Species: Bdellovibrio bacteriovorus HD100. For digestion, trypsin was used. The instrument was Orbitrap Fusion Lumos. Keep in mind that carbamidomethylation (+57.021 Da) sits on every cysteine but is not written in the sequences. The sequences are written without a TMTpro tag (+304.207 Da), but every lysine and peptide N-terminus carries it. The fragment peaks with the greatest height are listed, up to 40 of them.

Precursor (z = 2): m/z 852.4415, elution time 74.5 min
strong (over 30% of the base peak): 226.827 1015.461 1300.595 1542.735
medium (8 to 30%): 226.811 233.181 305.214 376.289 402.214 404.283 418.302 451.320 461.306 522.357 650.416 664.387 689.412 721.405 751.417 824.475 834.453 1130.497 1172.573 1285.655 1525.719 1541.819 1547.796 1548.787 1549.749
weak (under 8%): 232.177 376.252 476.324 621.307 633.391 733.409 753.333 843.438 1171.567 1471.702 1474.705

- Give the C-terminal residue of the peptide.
  R, that is, arginine.

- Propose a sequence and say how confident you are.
  VGLDYVSCSPFR, 99%

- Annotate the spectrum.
  y6	753.333
y8	1015.461
y9	1130.497
y11	1300.595
b1	404.283
b2	461.306
b4	689.412
b9	1285.655
y3-NH3	402.214
b5-H2O	834.453
a1	376.289
precursor-H2O++	843.438
cleaved tag	305.214

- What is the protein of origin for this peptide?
  Pyruvate, phosphate dikinase (ppdK, Q6MNT6), residues 873 to 884.

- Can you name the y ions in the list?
  y6, y8, y9 and y11.